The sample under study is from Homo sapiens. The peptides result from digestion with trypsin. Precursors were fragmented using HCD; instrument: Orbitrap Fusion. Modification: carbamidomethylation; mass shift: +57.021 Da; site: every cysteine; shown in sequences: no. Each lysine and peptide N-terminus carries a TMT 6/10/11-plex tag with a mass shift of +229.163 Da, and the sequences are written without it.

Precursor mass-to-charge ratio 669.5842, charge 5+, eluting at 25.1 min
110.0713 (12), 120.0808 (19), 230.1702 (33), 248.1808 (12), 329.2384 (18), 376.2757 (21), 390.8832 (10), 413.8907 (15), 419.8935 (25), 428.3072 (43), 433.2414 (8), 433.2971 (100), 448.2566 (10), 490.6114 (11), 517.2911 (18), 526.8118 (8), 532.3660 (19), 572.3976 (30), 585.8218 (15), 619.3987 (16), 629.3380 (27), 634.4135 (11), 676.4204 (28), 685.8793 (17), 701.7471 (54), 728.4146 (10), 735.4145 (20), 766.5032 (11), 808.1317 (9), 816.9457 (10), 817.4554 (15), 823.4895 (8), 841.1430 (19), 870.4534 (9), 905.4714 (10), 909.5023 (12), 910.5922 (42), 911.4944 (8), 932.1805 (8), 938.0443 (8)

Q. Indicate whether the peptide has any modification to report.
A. No modifications to list.

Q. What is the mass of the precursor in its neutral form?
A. 3342.885 Da [(m/z − 1.00728) × 5].

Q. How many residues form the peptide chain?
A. Length: 22 residues.

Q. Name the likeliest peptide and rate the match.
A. MEKGEHSIVYLKPSYAFGSVGK
Reliability: near certain, 99%

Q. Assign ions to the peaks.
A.
110.0713 → imm. H
120.0808 → imm. F
230.1702 → intact tag
376.2757 → y_1
390.8832 → b_6³⁺
419.8935 → b_7³⁺
433.2971 → y_2
490.6114 → b_9³⁺
517.2911 → b_5²⁺
532.3660 → y_3
585.8218 → b_6²⁺
619.3987 → y_4
629.3380 → b_7²⁺
634.4135 → internal YLK
676.4204 → y_5
685.8793 → b_8²⁺
701.7471 → b_12³⁺
735.4145 → b_9²⁺
816.9457 → b_10²⁺
817.4554 → b_15³⁺
823.4895 → y_6
841.1430 → b_16³⁺
938.0443 → y_13²⁺